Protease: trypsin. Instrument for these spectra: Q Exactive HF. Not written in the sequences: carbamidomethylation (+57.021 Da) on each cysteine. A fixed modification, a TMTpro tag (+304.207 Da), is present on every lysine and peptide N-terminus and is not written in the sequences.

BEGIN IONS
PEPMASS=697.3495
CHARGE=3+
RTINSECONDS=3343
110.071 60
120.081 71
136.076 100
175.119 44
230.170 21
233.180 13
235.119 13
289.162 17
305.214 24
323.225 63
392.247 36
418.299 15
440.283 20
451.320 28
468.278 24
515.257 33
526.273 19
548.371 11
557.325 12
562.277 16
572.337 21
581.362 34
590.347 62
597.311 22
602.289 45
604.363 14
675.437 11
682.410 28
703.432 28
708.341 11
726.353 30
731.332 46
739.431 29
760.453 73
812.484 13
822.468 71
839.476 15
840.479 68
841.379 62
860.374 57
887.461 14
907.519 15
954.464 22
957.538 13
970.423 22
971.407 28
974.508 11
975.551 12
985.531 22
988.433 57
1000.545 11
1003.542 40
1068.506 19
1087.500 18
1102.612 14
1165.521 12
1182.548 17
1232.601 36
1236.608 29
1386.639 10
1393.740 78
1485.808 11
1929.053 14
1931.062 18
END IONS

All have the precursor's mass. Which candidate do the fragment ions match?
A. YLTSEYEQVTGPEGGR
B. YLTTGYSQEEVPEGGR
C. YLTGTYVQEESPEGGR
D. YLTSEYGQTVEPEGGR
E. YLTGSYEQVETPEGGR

Candidate C, YLTGTYVQEESPEGGR. b and y ions matched: 6 for A, 9 for B, 15 for C, 6 for D and 7 for E.

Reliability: 99%
Marked peaks:
mz,ion
136.076,immonium Y
175.119,y1
289.162,y3
305.214,cleaved tag
440.283,a1
468.278,b1
515.257,y5
581.362,b2
602.289,y6
682.410,b3
731.332,y7
739.431,b4
812.484,a5
822.468,b5-18
840.479,b5
860.374,y8
970.423,y9-18
971.407,y9-17
975.551,a6
985.531,b6-18
988.433,y9
1003.542,b6
1087.500,y10
1102.612,b7